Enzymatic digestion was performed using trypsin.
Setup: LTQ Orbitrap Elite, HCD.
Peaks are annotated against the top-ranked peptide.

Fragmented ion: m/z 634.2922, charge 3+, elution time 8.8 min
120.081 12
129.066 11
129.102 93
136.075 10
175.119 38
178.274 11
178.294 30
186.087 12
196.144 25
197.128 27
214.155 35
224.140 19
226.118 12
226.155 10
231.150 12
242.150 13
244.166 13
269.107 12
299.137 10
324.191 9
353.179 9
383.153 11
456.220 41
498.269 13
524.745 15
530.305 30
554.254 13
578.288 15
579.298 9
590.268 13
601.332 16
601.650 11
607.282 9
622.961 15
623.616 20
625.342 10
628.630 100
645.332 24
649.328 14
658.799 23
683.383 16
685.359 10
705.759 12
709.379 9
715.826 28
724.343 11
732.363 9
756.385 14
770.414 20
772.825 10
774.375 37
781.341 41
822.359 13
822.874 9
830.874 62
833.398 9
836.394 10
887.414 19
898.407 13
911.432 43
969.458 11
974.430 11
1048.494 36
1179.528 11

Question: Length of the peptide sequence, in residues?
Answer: Residues: 15.

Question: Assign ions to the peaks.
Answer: 175.119: y1, 197.128: a2, 324.191: b3, 456.220: y7^2, 524.745: y8^2, 530.305: y4, 590.268: y9^2, 645.332: y5, 658.799: y10^2, 715.826: y11^2, 774.375: y6, 911.432: y7, 1048.494: y8, 1179.528: y9

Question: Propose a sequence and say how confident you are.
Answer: (pyro)-QLVM(ox)NHMHHEDQQVR
Reliability: 99%

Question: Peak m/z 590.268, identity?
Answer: m/z 590.268 is assigned as y9^2, that is, the last 9 residues (MHHEDQQVR), charge 2+.

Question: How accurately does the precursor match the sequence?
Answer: The calculated m/z is 634.2896, so the error is +4.2 ppm.

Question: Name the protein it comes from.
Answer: V-type proton ATPase subunit H (Atp6v1h, Q8BVE3), residues 435 to 449.

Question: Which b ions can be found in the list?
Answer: b3.